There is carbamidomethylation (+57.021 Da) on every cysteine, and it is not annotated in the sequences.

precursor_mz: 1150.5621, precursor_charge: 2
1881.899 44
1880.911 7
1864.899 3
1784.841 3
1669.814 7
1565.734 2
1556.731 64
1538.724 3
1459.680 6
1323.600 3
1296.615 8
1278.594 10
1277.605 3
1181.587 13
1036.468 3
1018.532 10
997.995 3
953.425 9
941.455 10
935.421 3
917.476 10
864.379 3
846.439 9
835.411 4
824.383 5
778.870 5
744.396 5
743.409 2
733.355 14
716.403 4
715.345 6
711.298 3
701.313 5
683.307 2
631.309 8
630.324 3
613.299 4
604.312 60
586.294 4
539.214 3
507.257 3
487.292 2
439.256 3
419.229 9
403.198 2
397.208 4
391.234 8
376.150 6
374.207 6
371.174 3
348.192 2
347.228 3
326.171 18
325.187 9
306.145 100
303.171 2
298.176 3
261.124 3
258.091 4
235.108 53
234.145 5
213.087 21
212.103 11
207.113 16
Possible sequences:
1) AYALPN[Deamidated]LPYDYTALEPCISK: confident, 99%
Calculated mass: 2299.1082 Da
Explained intensity: 87%
Bond coverage: 17 of 19
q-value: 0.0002
Source protein: Superoxide dismutase [Fe] (sodB, P77968)
Location: 2-21
Species: Synechocystis sp.
Observed mass: 2299.110 Da
Residues whose order the peaks leave open: A1-Y2, S19-K20
Identified fragments:
a2 207.11
int. PN[Deamidated] 213.09
y2 234.15
b2 235.11
int. PC 258.09
int. PY 261.12
b3 306.15
int. LPN[Deamidated] 326.17
y3 347.23
int. YAL 348.19
int. PCI 371.17
int. LPY 374.21
int. PYD 376.15
a4 391.23
int. ALPN[Deamidated] 397.21
b4 419.23
int. LPN[Deamidated]L 439.26
y4 507.26
int. PYDY 539.21
y5 604.31
b6-H2O 613.30
b6 631.31
int. PN[Deamidated]LPYD 701.31
int. PYDYTA 711.30
y6-H2O 715.35
y6 733.36
b7 744.40
y13 2+ 778.87
y14 2+ 835.41
y7 846.44
y8 917.48
y16 2+ 941.46
y17 2+ 998.00
y9 1018.53
y10 1181.59
y11-H2O 1278.59
y11 1296.62
y12 1459.68
y13-H2O 1538.72
y13 1556.73
y14 1669.81
y15 1784.84
y16 1881.90

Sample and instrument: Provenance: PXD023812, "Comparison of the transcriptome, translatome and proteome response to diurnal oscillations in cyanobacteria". Sample organism: Synechocystis sp. PCC 6803 substr. GT-I. Experimental condition: strain: PCC 6803 substrain GT-I; material: cells; medium: BG-11; setting: turbidostat photobioreactor, artificial day-night light regime, 7% CO2. Enzymatic digestion was performed using trypsin. Acquisition details: instrument Q Exactive HF, fragmentation HCD.